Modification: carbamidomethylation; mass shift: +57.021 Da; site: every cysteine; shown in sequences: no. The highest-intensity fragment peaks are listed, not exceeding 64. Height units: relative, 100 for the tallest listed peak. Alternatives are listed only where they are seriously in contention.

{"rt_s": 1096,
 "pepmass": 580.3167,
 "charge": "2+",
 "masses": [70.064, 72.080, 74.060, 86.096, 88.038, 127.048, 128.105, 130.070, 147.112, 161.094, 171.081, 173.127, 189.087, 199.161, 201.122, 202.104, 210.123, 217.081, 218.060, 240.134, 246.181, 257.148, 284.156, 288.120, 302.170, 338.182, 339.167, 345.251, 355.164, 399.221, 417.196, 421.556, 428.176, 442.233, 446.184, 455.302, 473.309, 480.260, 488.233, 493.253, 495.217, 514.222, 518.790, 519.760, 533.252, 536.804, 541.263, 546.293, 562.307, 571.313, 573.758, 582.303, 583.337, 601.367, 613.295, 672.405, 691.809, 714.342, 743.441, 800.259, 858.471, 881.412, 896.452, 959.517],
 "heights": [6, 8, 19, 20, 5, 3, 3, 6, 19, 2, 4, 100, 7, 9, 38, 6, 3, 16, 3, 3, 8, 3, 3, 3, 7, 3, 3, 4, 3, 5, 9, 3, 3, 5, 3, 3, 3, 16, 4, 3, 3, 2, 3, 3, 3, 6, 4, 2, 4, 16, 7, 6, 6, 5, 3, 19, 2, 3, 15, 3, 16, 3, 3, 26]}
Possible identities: {"SLTDAAQQVVK": "very high"}
PTMs: none
Calculated monoisotopic mass: 1158.6245 Da
Mass error: -4.8 ppm
Matched intensity: 74%
Bond coverage: 10 of 10
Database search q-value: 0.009
Source protein: Succinate--CoA ligase [ADP-forming] subunit beta (sucC, A0A7L9GES1)
Order not shown by the fragments: none
Fragment ions: 72.08 -> immonium V; 74.06 -> immonium T; 86.10 -> immonium L/I; 88.04 -> immonium D; 147.11 -> y1+; 173.13 -> a2+; 189.09 -> int TD-CO; 201.12 -> b2+; 217.08 -> int TD; 246.18 -> y2+; 284.16 -> b3-H2O+; 288.12 -> int TDA; 302.17 -> b3+; 345.25 -> y3+; 417.20 -> b4+; 473.31 -> y4+; 480.26 -> y9++; 488.23 -> b5+; 536.80 -> y10++; 541.26 -> b6-H2O+; 571.31 -> parent-H2O++; 601.37 -> y5+; 672.41 -> y6+; 743.44 -> y7+; 858.47 -> y8+; 896.45 -> b9-H2O+; 959.52 -> y9+

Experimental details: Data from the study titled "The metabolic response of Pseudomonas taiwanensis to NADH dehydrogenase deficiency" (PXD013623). Origin (species): Pseudomonas taiwanensis. Sample conditions: strain: VLB120; material: cells. The proteins underwent trypsin digestion. The measurements were made on 6550 iFunnel Q-TOF LC/MS.